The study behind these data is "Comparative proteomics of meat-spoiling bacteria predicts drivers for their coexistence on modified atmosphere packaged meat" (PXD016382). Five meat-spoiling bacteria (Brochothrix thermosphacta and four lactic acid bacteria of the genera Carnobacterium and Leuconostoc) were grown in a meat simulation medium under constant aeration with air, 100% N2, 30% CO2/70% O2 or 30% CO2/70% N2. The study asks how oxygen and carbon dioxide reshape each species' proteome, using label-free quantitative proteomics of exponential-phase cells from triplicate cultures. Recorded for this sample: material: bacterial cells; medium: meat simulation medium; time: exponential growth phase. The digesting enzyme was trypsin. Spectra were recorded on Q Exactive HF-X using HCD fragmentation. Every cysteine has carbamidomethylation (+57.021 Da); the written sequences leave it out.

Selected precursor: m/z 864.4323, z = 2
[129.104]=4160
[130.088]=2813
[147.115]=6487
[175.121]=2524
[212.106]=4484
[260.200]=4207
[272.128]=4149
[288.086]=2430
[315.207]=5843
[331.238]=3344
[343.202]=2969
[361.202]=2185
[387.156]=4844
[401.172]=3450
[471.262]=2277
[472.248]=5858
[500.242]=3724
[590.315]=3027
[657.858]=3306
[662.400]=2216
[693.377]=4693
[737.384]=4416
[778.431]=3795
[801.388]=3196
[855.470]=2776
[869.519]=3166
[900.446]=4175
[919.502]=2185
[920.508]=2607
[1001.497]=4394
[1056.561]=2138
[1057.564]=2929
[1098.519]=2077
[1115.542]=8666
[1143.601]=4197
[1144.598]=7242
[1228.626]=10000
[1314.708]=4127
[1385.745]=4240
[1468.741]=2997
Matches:
- LDDGVLNTYFTQWR 99%
Elemental formula: C79H114N20O24; Calculated mass: 1726.8315 Da; Mass error: +10.7 ppm; Bonds covered: 9 of 13; Measured neutral mass: 1726.850 Da; Order taken from the database: L1-G4, T11-Q12
What each peak is:
- y1, 175.121
- y2, 361.202
- y4, 590.315
- y5, 737.384
- y6, 900.446
- y7, 1001.497
- y8, 1115.542
- y9, 1228.626
- b4, 401.172
- b5, 500.242
- y8-NH3, 1098.519
- a5, 472.248
- int(DGV), 272.128
- int(DDG), 288.086
- int(DDGV), 387.156